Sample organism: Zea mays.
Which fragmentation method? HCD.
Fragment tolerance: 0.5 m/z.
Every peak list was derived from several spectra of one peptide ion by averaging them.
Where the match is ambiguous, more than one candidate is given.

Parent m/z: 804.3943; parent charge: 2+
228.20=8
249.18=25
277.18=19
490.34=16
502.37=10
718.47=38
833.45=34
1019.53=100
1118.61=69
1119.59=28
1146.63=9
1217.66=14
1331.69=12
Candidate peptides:
1. YLNVVWDSEANAAR (confident)
PTMs: none; Monoisotopic mass: 1606.7740 Da; Share of listed intensity explained: 98%; Bonds covered: 7 of 13; Order taken from the database: Y1-L2, S8-E9, A10-R14
Labelled peaks: 502.37 is y5, 718.47 is y7, 833.45 is y8, 1019.53 is y9, 1118.61 is y10, 1217.66 is y11, 1331.69 is y12, 277.18 is b2, 490.34 is b4, 228.20 is y2-H2O, 249.18 is a2, 1119.59 is y10 M+1